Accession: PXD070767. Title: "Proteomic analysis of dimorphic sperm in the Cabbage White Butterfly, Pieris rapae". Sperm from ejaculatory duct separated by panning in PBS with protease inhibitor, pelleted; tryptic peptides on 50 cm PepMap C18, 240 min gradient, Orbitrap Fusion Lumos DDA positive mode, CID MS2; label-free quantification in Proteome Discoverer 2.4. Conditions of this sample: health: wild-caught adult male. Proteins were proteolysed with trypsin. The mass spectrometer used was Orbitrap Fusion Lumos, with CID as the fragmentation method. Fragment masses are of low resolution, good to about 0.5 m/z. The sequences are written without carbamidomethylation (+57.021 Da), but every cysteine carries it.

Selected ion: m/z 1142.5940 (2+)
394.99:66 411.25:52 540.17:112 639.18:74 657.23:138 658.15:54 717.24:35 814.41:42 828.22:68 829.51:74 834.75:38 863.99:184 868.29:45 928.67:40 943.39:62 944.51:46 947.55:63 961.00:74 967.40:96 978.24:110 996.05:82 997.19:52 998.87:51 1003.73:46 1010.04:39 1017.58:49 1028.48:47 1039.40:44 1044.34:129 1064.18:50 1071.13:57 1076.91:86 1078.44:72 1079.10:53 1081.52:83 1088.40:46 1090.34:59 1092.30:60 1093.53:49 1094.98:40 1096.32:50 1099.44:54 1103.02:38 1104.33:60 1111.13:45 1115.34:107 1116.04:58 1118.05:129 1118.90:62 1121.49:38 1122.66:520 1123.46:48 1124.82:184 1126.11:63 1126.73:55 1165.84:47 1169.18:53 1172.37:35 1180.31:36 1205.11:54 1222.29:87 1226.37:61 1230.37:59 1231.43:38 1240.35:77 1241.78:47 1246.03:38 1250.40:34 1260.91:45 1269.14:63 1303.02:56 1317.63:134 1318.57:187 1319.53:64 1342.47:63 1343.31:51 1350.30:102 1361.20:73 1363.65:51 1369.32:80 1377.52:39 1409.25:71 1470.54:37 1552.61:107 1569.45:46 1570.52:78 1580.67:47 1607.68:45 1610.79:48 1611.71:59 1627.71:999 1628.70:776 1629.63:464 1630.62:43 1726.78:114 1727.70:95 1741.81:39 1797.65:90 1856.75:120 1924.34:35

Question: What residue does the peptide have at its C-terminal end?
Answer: K (lysine).

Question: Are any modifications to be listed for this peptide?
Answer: No reportable modification.

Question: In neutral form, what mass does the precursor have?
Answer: 2283.173 Da, the result of (m/z minus 1.00728) times 2.

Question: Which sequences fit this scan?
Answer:
- ETVVEVPNVSWTDIGGLQNVK | 99%

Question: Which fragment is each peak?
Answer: {"1627.71": "y15+", "1628.70": "y15+ isotope", "863.99": "y16++", "657.23": "b6+", "1317.63": "y12+", "1044.34": "y10+", "1726.78": "y16+", "540.17": "b5-H2O+", "978.24": "y18++", "1552.61": "b14-NH3+", "967.40": "b9+", "1727.70": "y16+ isotope", "639.18": "b6-H2O+", "943.39": "y9+", "1611.71": "y15-NH3+ isotope", "411.25": "b4-H2O+", "1610.79": "y15-NH3+", "944.51": "y9+ isotope", "868.29": "b8+", "814.41": "y15++"}

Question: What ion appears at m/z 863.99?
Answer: The annotation at m/z 863.99 is y16++, which stands for the last 16 residues (VPNVSWTDIGGLQNVK), charge 2+.

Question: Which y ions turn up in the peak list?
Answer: y9, y10, y12, y15, y16 and y18.